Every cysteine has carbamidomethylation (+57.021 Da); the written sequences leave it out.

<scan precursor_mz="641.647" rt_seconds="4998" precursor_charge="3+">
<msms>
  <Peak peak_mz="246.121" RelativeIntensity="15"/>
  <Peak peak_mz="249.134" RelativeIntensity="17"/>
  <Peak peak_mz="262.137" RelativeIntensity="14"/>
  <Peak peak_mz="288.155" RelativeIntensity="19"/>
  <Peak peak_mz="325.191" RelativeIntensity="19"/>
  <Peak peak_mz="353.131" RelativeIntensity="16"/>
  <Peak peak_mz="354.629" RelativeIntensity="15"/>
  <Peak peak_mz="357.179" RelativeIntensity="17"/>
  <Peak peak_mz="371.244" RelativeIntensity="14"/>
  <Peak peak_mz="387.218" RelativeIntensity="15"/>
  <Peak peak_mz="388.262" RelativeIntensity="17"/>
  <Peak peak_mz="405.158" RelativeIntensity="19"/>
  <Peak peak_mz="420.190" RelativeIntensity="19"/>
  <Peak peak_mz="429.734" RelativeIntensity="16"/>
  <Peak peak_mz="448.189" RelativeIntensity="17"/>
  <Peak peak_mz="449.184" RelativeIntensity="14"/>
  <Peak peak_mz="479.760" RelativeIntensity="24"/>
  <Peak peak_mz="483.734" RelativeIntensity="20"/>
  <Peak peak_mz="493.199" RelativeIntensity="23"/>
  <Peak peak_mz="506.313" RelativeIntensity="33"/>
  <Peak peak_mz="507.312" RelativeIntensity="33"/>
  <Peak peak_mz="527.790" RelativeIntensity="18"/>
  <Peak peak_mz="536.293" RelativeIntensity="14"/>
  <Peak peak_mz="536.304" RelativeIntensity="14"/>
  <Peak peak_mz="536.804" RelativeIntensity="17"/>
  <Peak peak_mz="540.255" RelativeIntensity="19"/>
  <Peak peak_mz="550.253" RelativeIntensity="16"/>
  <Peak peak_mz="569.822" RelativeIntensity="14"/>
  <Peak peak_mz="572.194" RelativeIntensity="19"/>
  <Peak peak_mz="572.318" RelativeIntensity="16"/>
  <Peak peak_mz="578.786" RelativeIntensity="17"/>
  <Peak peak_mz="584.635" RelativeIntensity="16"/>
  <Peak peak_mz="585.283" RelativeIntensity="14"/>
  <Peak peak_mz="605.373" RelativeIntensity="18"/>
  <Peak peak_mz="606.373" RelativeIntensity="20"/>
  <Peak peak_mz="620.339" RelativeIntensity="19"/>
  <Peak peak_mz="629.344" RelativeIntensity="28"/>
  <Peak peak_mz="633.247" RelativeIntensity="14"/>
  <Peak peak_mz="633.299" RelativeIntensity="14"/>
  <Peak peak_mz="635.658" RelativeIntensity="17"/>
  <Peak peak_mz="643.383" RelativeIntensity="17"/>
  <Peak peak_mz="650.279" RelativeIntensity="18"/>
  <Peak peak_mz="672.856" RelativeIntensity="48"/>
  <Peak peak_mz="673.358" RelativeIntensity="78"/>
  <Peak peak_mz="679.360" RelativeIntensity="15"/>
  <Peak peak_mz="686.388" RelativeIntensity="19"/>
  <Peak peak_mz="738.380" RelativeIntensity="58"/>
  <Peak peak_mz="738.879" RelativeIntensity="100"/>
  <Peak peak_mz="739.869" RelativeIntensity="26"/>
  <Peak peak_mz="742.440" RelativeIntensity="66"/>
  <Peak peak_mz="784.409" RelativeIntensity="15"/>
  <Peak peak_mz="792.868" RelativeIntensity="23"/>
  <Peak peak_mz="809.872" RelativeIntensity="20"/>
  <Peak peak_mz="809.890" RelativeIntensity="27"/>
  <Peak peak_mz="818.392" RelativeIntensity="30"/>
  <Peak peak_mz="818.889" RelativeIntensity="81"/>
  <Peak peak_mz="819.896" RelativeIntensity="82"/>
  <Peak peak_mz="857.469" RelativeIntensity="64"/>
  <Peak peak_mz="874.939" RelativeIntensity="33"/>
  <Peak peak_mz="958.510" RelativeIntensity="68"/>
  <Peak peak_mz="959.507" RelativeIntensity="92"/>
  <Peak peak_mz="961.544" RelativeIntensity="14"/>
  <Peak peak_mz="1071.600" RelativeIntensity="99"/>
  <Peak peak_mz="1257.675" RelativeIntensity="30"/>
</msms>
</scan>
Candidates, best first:
- SSLCMSWLTDHVFAIR | confident, 99%
Calculated mass: 1921.9179 Da
Share of listed intensity explained: 51%
Observed mass: 1921.919 Da
Peptide ends: one end was not made by the enzyme
Peak annotations: 506.313 y(4); 605.373 y(5); 742.440 y(6); 857.469 y(7); 958.510 y(8); 479.760 y(8)^2+; 1071.600 y(9); 536.304 y(9)^2+; 1257.675 y(10); 629.344 y(10)^2+; 672.856 y(11)^2+; 738.380 y(12)^2+; 818.392 y(13)^2+; 874.939 y(14)^2+; 288.155 b(3); 448.189 b(4); 527.790 y(9)-NH3^2+; 620.339 y(10)-H2O^2+; 809.872 y(13)-NH3^2+; 420.190 a(4); 405.158 int(MSW); 536.804 y(9)^2+ 13C; 673.358 y(11)^2+ 13C; 738.879 y(12)^2+ 13C

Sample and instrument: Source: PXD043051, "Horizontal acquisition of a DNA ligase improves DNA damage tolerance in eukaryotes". The analysed material came from Adineta vaga. Sample conditions: material: whole animal soluble protein extract. Enzyme used for proteolysis: trypsin. Instrument for these spectra: timsTOF Pro.